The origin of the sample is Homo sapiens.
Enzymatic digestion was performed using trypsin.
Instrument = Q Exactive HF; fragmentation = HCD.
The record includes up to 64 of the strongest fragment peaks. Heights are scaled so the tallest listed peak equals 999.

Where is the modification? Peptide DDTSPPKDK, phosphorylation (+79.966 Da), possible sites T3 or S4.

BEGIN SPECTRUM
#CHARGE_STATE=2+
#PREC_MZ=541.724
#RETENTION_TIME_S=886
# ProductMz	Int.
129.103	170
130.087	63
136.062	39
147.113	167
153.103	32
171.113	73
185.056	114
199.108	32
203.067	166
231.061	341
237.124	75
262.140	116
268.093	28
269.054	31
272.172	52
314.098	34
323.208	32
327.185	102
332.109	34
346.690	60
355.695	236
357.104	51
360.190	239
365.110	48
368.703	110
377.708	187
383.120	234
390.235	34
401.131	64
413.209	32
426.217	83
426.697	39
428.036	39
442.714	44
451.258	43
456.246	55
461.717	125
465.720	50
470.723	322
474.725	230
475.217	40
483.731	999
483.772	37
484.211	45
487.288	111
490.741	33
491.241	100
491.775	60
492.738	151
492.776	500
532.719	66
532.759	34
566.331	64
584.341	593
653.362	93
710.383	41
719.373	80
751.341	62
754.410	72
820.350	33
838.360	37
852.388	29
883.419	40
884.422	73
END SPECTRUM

The site is S4: DDTS[Phospho]PPKDK. Looking at b3 at 332.109 and y6 at 751.341, the match is with S4, not with T3.

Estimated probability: 99%
Peak annotations:
| m/z | ion |
|---|---|
| 147.113 | y1 +K |
| 262.140 | y2 +D |
| 390.235 | y3 +K |
| 487.288 | y4 +P |
| 584.341 | y5 +P |
| 751.341 | y6 +S[Phospho] |
| 852.388 | y7 +T |
| 426.697 | y7 2+ |
| 484.211 | y8 2+ +D |
| 231.061 | b2 +DD |
| 332.109 | b3 +T |
| 129.103 | y1-H2O |
| 130.087 | y1-NH3 |
| 566.331 | y5-H2O |
| 653.362 | y6-H3PO4 |
| 327.185 | y6-H3PO4 2+ |
| 754.410 | y7-H3PO4 |
| 377.708 | y7-H3PO4 2+ |
| 314.098 | b3-H2O |
| 401.131 | b4-H3PO4 |
| 838.360 | b8-H3PO4 |
| 203.067 | a2 |
| 492.738 | parent-H3PO4 2+ |
| 532.719 | parent-H2O 2+ |
| 323.208 | int(PPK) |